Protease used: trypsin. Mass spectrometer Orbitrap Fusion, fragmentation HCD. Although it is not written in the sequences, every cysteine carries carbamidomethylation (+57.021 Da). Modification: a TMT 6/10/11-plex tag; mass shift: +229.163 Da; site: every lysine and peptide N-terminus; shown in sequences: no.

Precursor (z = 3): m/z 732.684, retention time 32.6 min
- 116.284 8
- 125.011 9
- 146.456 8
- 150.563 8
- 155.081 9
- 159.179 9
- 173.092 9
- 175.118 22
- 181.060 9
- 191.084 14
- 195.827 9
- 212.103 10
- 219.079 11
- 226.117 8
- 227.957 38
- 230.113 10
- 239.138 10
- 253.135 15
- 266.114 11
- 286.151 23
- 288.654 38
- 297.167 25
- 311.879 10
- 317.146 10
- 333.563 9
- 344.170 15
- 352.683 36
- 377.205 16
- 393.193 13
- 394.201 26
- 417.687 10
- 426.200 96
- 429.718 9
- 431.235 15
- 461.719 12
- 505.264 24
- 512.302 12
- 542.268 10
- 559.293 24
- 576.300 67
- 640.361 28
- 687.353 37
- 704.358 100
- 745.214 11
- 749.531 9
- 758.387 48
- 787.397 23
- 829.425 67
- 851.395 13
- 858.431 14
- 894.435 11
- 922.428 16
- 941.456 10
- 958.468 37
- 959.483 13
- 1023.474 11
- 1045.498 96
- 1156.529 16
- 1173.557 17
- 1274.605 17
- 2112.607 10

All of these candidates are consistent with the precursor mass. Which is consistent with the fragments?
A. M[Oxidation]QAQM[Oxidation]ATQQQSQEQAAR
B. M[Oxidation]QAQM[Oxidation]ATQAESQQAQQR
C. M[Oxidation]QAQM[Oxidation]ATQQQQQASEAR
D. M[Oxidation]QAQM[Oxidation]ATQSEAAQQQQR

Answer: D
Matched b and y ions by option: 11 for A, 13 for B, 11 for C and 17 for D.

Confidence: 99%
Labelled peaks:
155.081: internal AT-H2O
173.092: internal AT
175.118: y1
191.084: internal M[Oxidation]A-CO
212.103: internal TQ-H2O
219.079: internal M[Oxidation]A
230.113: internal TQ
286.151: y2-NH3
317.146: internal TQS
377.205: b1
431.235: y3
505.264: b2
512.302: b3-CH4SO
542.268: y4-NH3
559.293: y4
576.300: b3
640.361: b4-CH4SO
687.353: y5
704.358: b4
758.387: y6
787.397: b5-CH4SO
829.425: y7
851.395: b5
858.431: b6-CH4SO
894.435: a6
922.428: b6
958.468: y8
959.483: b7-CH4SO
1023.474: b7
1045.498: y9
1156.529: y10-NH3
1173.557: y10
1274.605: y11